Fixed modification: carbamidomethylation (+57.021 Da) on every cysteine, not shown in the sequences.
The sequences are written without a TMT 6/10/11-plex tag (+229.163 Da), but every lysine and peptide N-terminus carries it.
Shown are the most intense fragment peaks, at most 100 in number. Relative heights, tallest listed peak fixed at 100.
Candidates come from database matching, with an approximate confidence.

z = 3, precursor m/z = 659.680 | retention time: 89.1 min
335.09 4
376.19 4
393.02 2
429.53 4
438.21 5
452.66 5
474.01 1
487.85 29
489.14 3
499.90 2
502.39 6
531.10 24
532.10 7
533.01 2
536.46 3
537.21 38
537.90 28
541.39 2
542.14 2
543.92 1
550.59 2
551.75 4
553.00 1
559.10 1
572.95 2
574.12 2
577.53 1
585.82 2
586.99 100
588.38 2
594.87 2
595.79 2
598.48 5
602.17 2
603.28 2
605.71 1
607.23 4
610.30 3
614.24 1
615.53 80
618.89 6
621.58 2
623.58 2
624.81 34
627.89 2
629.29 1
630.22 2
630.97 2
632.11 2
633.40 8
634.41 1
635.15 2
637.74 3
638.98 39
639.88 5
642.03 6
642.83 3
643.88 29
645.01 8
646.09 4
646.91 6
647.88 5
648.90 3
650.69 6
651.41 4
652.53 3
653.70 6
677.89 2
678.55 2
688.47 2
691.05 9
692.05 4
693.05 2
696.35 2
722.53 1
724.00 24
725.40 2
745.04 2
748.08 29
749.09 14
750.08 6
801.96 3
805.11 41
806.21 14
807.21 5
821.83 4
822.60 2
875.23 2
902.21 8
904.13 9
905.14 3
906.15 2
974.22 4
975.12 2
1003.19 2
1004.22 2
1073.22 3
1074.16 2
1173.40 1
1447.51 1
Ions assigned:
* 335.09 = y2 +CR
* 531.10 = y4 +PV
* 691.05 = y5 +C
* 748.08 = y6 +G
* 805.11 = y7 +G
* 904.13 = y8 +V
* 452.66 = y8(2+)
* 1003.19 = y9 +V
* 551.75 = y10(2+) +V
* 875.23 = b6
* 487.85 = b7(2+) +V
* 537.21 = b8(2+) +V
* 586.99 = b9(2+) +V
* 615.53 = b10(2+) +G
* 643.88 = b11(2+) +G
* 724.00 = b12(2+) +C
* 821.83 = b14(2+) +PV
* 532.10 = y4 13C
* 692.05 = y5 13C
* 749.09 = y6 13C
* 806.21 = y7 13C
* 905.14 = y8 13C
* 1004.22 = y9 13C
Likeliest peptide: YPANSIVVVGGCPVCR
Est. probability: 0.99
PTMs: only the fixed ones; Elemental formula: C83[13C]4H142N23[15N]O24S2; Explained intensity: 60%; Bonds covered: 8 of 15; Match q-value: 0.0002; Source protein: Membrane protein BRI3 (Bri3, P28662); Protein positions: 67-82; Measured neutral mass: 1976.018 Da; Order not fixed by the main ion series: Y1-I6, P13-V14, C15-R16

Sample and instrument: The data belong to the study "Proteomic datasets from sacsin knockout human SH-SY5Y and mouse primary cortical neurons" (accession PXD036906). The sample comes from Mus musculus. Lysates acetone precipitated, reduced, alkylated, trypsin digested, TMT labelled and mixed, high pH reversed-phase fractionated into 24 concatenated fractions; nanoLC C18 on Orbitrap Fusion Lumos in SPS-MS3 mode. Cleavage enzyme: trypsin. Fragmentation was carried out by CID. MS2 resolution: low (0.5 m/z tolerance).